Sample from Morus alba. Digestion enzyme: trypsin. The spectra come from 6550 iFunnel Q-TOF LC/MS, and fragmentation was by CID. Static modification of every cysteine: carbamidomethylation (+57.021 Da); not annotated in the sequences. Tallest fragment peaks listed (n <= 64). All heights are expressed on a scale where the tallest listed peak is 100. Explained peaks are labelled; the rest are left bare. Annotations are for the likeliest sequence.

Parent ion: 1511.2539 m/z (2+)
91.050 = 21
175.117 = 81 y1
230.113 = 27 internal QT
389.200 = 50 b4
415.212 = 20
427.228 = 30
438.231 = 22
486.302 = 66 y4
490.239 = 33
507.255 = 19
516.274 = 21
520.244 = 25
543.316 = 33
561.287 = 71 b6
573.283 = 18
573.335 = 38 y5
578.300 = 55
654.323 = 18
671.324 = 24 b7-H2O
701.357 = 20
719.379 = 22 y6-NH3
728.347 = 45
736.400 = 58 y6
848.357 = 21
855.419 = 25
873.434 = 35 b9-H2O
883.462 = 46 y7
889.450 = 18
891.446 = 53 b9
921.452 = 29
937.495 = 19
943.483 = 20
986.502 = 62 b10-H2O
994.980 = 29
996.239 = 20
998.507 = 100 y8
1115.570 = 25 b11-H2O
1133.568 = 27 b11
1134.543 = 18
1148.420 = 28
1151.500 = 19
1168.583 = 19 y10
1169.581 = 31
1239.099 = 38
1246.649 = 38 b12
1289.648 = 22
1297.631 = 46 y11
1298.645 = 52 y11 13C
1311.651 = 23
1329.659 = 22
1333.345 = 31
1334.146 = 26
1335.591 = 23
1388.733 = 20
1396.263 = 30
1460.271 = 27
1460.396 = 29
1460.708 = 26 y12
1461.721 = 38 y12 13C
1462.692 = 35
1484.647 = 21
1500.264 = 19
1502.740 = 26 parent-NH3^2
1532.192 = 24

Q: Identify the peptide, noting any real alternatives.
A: TLSSTAQTTIEIDSLYEGIDFYSPITR (99%)

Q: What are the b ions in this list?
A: b4, b6, b9, b11 and b12.

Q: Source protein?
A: Heat shock 70 kDa protein 4 (L484_026318, W9R8D4, Morus notabilis), residues 279 to 305.